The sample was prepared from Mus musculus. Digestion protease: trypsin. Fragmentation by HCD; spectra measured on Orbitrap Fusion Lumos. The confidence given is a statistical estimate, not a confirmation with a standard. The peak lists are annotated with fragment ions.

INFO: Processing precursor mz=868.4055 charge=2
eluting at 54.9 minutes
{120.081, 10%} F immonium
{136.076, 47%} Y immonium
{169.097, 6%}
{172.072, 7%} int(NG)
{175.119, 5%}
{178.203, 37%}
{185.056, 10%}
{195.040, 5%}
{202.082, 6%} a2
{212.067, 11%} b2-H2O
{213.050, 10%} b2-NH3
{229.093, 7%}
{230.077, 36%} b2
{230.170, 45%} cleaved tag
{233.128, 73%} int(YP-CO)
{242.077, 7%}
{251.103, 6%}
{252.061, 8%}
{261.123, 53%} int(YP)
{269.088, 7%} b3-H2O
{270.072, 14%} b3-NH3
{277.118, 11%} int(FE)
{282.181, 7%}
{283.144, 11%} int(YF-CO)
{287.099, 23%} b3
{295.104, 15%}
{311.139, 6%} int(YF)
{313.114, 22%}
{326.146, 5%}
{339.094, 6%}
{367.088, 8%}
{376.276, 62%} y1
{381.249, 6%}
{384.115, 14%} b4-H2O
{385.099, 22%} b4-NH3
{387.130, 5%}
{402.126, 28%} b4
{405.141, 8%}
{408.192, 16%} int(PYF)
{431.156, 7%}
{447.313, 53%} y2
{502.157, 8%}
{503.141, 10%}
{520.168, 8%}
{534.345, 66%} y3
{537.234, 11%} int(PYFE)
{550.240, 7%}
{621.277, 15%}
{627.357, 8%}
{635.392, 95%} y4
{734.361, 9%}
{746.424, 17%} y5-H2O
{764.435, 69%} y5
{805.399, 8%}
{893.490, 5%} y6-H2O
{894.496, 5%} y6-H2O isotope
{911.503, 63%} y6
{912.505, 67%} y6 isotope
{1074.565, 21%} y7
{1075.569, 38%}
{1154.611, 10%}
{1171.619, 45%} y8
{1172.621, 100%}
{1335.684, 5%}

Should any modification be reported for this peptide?
Yes, list a TMT 6/10/11-plex tag on K13.

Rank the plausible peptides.
1) DNGDYPYFETSAK[+229.1629] | 0.99

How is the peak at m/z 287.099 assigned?
At m/z 287.099 the ion is b3, which denotes the first 3 residues (DNG), charge 1+.

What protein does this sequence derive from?
Ras-related protein Rab-9A (Rab9a, Q9R0M6), residues 144 to 156; number of other genes with the same peptide: 1.